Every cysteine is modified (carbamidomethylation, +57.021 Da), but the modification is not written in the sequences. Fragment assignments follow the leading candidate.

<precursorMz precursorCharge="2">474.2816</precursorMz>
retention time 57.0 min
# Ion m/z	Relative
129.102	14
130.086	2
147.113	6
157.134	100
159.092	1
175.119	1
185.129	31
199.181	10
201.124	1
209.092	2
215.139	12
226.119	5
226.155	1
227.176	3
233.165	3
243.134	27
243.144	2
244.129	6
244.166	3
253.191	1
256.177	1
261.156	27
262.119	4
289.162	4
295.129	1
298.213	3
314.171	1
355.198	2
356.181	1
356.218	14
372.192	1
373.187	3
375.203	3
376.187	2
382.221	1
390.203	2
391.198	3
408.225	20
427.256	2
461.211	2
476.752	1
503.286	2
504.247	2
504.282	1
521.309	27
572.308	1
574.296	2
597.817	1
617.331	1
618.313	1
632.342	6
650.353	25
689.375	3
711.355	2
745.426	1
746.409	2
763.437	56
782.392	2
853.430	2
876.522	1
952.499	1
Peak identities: y(1)-H2O = 129.102 | y(1)-NH3 = 130.086 | y(1) = 147.113 | a(2) = 157.134 | b(2) = 185.129 | IL-CO internal = 199.181 | LE-CO internal = 215.139 | IL internal = 227.176 | LE internal = 243.134 | y(2)-H2O = 243.144 | y(2)-NH3 = 244.129 | y(2) = 261.156 | FN internal = 262.119 | b(3) = 298.213 | ILE internal = 356.218 | ELF-H2O internal = 372.192 | LFN internal = 375.203 | y(6)^2 = 382.221 | ELF internal = 390.203 | y(3)-NH3 = 391.198 | y(3) = 408.225 | b(4) = 427.256 | LELF internal = 503.286 | ELFN internal = 504.247 | y(4)-NH3 = 504.282 | y(4) = 521.309 | y(5)-H2O = 632.342 | y(5) = 650.353 | y(6)-H2O = 745.426 | y(6)-NH3 = 746.409 | y(6) = 763.437 | y(7) = 876.522
Peptide matches:
  AILELFNK (99%)
Mods: none | Molecular formula: C45H74N10O12 | Mass error: -0.1 ppm | Share of listed intensity explained: 89% | From protein: DsbA family protein (SMUL_1903, A0AA86DYF3) | Position in protein: 216-223 | Protein's organism: Sulfurospirillum multivorans | Observed mass: 946.549 Da

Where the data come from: Organisms in this study: Sulfurospirillum multivorans and Sulfurospirillum cavolei NBRC 109482. Experimental condition: material: cells; extract: crude extract, short SDS gel cleanup. The protein sample was treated with trypsin for digestion. Instrument = Orbitrap Fusion; fragmentation = HCD.